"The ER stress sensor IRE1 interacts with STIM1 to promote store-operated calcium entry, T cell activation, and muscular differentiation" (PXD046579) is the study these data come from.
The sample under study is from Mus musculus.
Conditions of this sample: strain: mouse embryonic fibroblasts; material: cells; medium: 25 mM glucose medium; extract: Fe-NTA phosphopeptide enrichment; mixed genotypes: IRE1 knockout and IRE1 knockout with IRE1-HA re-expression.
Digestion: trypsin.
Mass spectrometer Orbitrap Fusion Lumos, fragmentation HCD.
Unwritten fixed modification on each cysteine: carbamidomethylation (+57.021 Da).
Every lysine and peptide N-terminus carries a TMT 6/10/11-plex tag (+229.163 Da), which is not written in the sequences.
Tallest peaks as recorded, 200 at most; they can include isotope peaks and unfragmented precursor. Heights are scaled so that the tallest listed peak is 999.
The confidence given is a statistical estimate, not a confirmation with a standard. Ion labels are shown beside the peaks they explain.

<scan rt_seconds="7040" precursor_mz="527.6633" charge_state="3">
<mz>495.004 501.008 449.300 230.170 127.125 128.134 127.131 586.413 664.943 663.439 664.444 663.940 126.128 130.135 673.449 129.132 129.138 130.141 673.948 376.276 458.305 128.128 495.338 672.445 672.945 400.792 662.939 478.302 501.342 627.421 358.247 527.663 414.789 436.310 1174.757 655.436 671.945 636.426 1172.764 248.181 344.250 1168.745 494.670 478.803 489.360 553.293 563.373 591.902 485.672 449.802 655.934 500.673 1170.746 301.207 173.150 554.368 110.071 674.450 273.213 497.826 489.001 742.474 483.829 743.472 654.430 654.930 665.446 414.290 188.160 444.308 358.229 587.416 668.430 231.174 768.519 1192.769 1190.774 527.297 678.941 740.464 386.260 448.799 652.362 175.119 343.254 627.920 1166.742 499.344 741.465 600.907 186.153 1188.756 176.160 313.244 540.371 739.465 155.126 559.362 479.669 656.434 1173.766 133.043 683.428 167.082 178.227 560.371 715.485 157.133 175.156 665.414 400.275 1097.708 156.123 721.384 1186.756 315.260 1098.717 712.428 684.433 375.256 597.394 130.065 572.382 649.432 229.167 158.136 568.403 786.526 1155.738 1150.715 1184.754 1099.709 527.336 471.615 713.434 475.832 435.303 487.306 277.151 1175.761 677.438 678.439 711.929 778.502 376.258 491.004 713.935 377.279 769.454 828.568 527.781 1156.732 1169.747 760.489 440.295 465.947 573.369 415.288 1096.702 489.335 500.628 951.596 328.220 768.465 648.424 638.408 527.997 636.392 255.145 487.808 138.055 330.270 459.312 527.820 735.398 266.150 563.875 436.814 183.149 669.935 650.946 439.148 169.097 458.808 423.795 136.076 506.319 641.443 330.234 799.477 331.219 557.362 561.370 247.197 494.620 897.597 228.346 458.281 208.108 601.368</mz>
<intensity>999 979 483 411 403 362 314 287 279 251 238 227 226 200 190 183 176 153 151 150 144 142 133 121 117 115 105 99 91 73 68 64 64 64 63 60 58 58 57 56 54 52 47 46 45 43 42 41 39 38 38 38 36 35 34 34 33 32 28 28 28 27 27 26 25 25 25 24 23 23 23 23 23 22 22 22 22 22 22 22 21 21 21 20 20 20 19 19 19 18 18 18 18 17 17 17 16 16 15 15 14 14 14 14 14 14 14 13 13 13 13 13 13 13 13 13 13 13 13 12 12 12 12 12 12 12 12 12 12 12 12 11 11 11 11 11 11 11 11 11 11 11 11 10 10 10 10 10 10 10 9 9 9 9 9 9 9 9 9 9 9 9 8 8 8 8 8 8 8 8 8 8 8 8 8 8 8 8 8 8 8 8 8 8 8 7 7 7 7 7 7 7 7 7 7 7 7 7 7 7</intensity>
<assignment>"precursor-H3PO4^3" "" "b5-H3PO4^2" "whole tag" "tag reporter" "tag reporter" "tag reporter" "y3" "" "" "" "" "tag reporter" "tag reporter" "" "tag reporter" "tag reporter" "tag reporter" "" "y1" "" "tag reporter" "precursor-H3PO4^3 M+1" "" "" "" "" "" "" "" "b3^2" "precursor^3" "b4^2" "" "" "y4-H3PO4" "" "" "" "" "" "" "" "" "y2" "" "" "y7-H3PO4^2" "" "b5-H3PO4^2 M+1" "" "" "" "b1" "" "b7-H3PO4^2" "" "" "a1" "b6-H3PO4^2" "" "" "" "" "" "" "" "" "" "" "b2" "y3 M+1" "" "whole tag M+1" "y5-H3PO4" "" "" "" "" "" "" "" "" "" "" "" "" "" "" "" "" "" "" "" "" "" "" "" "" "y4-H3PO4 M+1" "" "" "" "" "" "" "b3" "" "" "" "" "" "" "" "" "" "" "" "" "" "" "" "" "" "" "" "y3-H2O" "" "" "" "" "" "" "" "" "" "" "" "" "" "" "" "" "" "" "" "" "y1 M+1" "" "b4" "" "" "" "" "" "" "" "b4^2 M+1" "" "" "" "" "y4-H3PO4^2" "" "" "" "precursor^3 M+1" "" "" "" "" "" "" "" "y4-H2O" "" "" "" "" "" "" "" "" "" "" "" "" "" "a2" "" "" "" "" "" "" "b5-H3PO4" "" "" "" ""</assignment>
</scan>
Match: AGKLS[+79.9663]PLK
Confidence: firm, 99%
Chemical formula: C61[13C]12H129N13[15N]3O19P
Precursor error: +0.6 ppm
Matched intensity: 48%
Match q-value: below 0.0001
Stretches of unproven order: none